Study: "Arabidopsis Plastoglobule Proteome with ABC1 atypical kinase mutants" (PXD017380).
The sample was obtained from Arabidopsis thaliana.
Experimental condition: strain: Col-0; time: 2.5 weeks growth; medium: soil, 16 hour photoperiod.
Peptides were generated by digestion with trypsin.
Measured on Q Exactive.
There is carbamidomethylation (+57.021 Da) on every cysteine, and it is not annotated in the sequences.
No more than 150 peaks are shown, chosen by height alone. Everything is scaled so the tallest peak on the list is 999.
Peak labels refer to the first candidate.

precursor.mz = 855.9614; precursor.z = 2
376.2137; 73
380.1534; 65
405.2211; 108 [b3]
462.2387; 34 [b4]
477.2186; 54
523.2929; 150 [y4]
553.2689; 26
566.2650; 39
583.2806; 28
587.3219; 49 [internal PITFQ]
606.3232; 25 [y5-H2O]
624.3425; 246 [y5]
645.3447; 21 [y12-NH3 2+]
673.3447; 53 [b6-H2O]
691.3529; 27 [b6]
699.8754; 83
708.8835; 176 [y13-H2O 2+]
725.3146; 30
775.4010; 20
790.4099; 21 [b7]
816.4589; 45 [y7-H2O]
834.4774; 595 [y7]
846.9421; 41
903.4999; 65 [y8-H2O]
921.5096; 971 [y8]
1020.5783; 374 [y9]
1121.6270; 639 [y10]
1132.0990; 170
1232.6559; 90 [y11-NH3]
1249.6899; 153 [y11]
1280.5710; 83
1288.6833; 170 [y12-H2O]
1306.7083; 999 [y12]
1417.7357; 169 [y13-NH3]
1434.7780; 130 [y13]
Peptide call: IYQGQTVSPITFQTK, probability 99%
Molecular formula: C78H123N19O24; Explained intensity: 88%; Cleavages seen: 9 of 14